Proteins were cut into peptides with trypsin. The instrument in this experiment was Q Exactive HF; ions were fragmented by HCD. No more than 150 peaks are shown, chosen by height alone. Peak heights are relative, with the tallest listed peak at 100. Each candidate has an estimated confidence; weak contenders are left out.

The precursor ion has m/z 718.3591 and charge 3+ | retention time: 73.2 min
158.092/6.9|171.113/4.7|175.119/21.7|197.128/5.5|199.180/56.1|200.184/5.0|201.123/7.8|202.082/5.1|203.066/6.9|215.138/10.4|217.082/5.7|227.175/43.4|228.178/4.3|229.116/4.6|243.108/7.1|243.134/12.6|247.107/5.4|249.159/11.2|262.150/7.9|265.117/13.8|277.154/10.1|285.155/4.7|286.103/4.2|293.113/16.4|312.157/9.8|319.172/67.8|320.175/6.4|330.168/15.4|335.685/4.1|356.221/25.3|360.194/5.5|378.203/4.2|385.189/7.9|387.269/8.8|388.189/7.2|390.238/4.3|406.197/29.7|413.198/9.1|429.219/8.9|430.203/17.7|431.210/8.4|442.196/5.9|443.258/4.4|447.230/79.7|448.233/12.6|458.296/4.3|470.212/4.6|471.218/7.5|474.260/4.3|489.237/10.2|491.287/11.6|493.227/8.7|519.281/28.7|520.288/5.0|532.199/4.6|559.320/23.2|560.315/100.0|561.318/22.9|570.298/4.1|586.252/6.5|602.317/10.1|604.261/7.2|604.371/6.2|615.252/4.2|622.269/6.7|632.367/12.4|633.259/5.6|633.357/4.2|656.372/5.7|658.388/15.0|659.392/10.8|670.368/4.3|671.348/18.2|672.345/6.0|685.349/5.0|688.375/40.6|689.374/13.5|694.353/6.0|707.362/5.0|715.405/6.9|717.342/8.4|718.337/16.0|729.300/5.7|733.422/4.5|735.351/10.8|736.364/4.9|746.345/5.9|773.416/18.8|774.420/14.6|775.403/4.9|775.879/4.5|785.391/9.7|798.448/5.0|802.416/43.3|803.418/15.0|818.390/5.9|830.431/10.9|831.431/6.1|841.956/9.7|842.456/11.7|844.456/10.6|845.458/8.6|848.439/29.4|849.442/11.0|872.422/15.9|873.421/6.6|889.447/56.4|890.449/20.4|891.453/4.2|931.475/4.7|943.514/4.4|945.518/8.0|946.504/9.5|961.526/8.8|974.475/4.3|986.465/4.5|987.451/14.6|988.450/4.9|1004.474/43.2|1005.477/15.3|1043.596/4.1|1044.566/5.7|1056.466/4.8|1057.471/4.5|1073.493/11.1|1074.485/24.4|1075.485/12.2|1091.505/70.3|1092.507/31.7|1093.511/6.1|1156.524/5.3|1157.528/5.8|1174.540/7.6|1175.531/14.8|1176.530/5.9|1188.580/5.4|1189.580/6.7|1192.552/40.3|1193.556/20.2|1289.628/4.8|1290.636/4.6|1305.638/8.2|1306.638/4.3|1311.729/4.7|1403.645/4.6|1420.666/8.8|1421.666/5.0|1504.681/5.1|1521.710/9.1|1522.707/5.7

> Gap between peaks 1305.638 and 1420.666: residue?
A difference of 115.028 is observed; it matches aspartate (D), residue mass 115.027.

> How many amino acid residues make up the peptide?
19 residues long.

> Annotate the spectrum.
y1 +R 175.119, y2 +S 262.150, y3 +G 319.172, y4 +Q 447.230, y5 +L 560.315, y6 +Q 688.375, y7 +N 802.416, y8 +S 889.447, y9 +D 1004.474, y10 +S 1091.505, y11 +T 1192.552, y12 +L 1305.638, y13 +D 1420.666, y14 +T 1521.710, b2 +IL 227.175, b3 +E 356.221, b4 +Y 519.281, b5 +L 632.367, b7 +TD 848.439, b8 +L 961.526, y1-NH3 158.092, y4-H2O 429.219, y4-NH3 430.203, y6-H2O 670.368, y6-NH3 671.348, y6-H2O^2 335.685, y7-NH3 785.391, y8-NH3 872.422, y9-H2O 986.465, y9-NH3 987.451, y10-H2O 1073.493, y10-NH3 1074.485, y11-H2O 1174.540, y11-NH3 1175.531, y13-NH3 1403.645, y14-NH3 1504.681, b6-H2O 715.405, b7-H2O 830.431, b8-H2O 943.514, b9-H2O 1044.566, a2 199.180, a4 491.287, a5 604.371, int LT-H2O 197.128, int DL-CO 201.123, int SN 202.082, int SD 203.066, int LT 215.138, int TD 217.082, int DL 229.116, int NQ 243.108, int LE 243.134, int YL-CO 249.159, int EY-CO 265.117, int YL 277.154, int EY 293.113, int LTD-H2O 312.157, int LTD 330.168, int YLT-H2O 360.194, int YLT 378.203, int LEY-H2O 388.189, int LEY 406.197, int TDLT 431.210, int YLTD 493.227, a2 iso1 200.184, b2 iso1 228.178, y3 iso1 320.175, y4 iso1 448.233, b4 iso1 520.288, y5 iso1 561.318, y6-NH3 iso1 672.345, y6 iso1 689.374, y7 iso1 803.418, b7-H2O iso1 831.431, b7 iso1 849.442, y8-NH3 iso1 873.421, y8 iso1 890.449, y8 iso2 891.453, y9-NH3 iso1 988.450, y9 iso1 1005.477, y10-NH3 iso1 1075.485, y10 iso1 1092.507, y10 iso2 1093.511, y11-NH3 iso1 1176.530, y11 iso1 1193.556, y12 iso1 1306.638, y13 iso1 1421.666, y14 iso1 1522.707

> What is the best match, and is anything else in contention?
ILEYLTDLTSDSNQLQGSR [99%]

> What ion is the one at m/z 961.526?
m/z 961.526 is b8: the first 8 residues (ILEYLTDL), charge 1+.

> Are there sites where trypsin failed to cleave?
Missed cleavages: none.

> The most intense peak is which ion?
The peak at m/z 560.315 is y5: the last 5 residues (LQGSR), charge 1+.

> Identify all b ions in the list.
b2, b3, b4, b5, b7 and b8.